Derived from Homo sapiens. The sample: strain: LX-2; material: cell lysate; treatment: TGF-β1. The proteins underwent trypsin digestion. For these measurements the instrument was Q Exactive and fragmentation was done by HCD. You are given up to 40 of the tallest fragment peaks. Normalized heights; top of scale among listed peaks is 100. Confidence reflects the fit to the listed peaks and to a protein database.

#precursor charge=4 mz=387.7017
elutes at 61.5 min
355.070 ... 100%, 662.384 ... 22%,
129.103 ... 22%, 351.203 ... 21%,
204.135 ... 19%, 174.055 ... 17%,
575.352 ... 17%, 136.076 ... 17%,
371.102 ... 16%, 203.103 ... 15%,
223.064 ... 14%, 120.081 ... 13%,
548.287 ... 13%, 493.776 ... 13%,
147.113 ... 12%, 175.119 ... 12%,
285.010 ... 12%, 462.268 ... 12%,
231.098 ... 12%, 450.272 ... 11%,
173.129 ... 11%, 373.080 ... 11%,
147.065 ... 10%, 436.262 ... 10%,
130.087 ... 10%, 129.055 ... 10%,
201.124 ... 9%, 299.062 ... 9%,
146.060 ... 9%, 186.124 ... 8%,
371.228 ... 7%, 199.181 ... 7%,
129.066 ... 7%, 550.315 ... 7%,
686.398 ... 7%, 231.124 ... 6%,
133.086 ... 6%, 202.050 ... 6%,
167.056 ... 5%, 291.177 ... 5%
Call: TEW[+31.9898]LDGKHVVFGK
Estimated confidence: high
Bond coverage: 9 of 12; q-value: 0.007; Species: Homo sapiens; Observed mass: 1546.778 Da; Order not fixed by the main ion series: T1-E2, G6-K7, H8-V9
Interpreted peaks:
355.070 ... 100% [unknown], 662.384 ... 22% [unknown],
129.103 ... 22% [y1-H2O], 351.203 ... 21% [y3],
204.135 ... 19% [y2], 174.055 ... 17% [unknown],
575.352 ... 17% [unknown], 136.076 ... 17% [unknown],
371.102 ... 16% [unknown], 203.103 ... 15% [a2],
223.064 ... 14% [unknown], 120.081 ... 13% [immonium F],
548.287 ... 13% [unknown], 493.776 ... 13% [y9 2+],
147.113 ... 12% [y1], 175.119 ... 12% [unknown],
285.010 ... 12% [unknown], 462.268 ... 12% [unknown],
231.098 ... 12% [b2], 450.272 ... 11% [y4],
173.129 ... 11% [unknown], 373.080 ... 11% [unknown],
147.065 ... 10% [unknown], 436.262 ... 10% [y8 2+],
130.087 ... 10% [y1-NH3], 129.055 ... 10% [unknown],
201.124 ... 9% [unknown], 299.062 ... 9% [unknown],
146.060 ... 9% [unknown], 186.124 ... 8% [y2-H2O],
371.228 ... 7% [unknown], 199.181 ... 7% [unknown],
129.066 ... 7% [unknown], 550.315 ... 7% [y10 2+],
686.398 ... 7% [y6], 231.124 ... 6% [unknown],
133.086 ... 6% [unknown], 202.050 ... 6% [unknown],
167.056 ... 5% [unknown], 291.177 ... 5% [y8 3+]